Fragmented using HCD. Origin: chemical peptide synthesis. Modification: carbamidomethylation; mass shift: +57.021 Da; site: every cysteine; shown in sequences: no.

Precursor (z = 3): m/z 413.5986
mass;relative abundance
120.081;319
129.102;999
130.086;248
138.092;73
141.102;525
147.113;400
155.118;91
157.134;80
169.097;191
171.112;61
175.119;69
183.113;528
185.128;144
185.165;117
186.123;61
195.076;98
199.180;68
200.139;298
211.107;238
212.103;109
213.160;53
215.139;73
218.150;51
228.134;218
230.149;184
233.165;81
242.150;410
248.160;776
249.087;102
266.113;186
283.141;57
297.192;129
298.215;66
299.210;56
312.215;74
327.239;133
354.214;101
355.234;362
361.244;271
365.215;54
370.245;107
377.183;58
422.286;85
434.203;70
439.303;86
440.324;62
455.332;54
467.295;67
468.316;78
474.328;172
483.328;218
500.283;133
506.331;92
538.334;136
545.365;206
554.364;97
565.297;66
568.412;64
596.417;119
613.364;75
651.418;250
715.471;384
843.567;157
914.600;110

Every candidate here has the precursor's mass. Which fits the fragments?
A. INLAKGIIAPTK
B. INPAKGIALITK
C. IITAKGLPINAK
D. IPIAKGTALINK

B

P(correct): 99%
Fragment assignments: 129.102 y1-H2O | 130.086 y1-NH3 | 147.113 y1 | 200.139 a2 | 211.107 b2-NH3 | 228.134 b2 | 230.149 y2-H2O | 242.150 int. GIA | 248.160 y2 | 283.141 int. NPA | 297.192 a3 | 298.215 int. IAL | 299.210 int. KGI | 354.214 int. PAKG | 355.234 int. GIAL | 361.244 y3 | 370.245 int. AKGI | 422.286 y8^2 | 467.295 int. PAKGI | 474.328 y4 | 506.331 y10^2 | 538.334 b11-NH3^2 | 545.365 y5 | 715.471 y7 | 843.567 y8 | 914.600 y9